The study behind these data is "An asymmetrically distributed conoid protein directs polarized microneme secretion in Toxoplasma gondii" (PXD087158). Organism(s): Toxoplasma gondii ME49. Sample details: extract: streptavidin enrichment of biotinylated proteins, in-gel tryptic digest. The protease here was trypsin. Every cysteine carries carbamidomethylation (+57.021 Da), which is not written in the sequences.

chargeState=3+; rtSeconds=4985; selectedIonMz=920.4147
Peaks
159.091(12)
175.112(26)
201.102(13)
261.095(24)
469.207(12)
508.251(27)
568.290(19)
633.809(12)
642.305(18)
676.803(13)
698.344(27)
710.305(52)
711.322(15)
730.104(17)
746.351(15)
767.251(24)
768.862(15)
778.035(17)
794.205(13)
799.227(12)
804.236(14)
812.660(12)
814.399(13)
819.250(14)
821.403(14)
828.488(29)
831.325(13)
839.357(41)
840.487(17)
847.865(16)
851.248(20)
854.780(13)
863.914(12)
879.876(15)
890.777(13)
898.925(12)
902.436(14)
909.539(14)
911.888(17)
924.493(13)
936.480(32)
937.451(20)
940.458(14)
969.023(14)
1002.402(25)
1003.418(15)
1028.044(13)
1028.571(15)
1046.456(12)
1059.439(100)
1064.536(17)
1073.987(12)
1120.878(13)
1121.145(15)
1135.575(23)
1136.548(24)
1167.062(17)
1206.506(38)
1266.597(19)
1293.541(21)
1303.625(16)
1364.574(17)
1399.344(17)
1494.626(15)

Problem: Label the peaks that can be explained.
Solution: 508.251 (y(4)), 710.305 (y(6) +SD), 839.357 (y(7) +E), 1002.402 (y(8) +Y), 1059.439 (y(9) +G), 1206.506 (y(10) +F), 1293.541 (y(11) +S), 1364.574 (y(12) +A), 936.480 (b(9)), 1064.536 (b(10) +Q), 1135.575 (b(11) +A), 568.290 (b(11) 2+), 1266.597 (b(12) +M), 633.809 (b(12) 2+), 1003.418 (y(18)-H2O 2+), 768.862 (b(15)-NH3 2+)

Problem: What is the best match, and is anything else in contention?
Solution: IDDAALHTVQAMEASFGYESDAFDR (99%)

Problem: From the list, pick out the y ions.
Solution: y4, y6, y7, y8, y9, y10, y11 and y12.

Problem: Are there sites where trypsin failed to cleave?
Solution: Zero.

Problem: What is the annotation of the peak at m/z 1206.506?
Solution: The peak at m/z 1206.506 is assigned to y(10), which represents the last 10 residues (FGYESDAFDR), charge 1+.

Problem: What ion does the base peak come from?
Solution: Assignment for m/z 1059.439: y(9), i.e. the last 9 residues (GYESDAFDR), charge 1+.